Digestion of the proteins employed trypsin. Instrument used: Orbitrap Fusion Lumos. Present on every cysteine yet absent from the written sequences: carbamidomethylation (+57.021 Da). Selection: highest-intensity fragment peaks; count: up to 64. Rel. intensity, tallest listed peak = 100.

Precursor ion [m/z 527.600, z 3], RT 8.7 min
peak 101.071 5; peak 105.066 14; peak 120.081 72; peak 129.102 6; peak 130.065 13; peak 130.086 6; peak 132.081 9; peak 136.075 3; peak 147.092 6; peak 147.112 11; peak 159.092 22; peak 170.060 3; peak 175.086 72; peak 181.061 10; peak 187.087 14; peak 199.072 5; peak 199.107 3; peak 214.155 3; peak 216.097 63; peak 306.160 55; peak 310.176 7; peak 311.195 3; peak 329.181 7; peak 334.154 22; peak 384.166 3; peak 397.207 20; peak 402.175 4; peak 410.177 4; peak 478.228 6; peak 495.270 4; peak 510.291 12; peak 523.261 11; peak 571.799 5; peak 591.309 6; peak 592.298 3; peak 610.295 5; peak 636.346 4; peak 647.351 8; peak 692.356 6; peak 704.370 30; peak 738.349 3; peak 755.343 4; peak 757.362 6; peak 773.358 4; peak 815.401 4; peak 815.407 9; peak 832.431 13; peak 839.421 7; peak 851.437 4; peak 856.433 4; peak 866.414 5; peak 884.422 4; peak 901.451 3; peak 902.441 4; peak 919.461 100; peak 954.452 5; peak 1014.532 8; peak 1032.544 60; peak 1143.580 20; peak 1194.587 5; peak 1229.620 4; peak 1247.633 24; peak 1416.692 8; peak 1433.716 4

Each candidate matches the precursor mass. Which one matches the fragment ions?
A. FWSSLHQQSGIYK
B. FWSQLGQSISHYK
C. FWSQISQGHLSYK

FWSQISQGHLSYK (C).

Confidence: confident, 99%
Labelled peaks: {"147.112": "y1", "310.176": "y2", "397.207": "y3", "199.107": "y3²⁺", "510.291": "y4", "647.351": "y5", "704.370": "y6", "832.431": "y7", "919.461": "y8", "1032.544": "y9", "1247.633": "y11", "1433.716": "y12", "334.154": "b2", "129.102": "y1-H2O", "130.086": "y1-NH3", "815.407": "y7-NH3", "901.451": "y8-H2O", "902.441": "y8-NH3", "1014.532": "y9-H2O", "1143.580": "y10-NH3", "571.799": "y10-H2O²⁺", "1229.620": "y11-H2O", "306.160": "a2", "216.097": "internal SQ", "329.181": "internal SQI", "384.166": "internal WSQ-H2O", "402.175": "internal WSQ", "410.177": "internal SQGH", "101.071": "Q immonium", "120.081": "F immonium", "136.075": "Y immonium", "159.092": "W immonium"}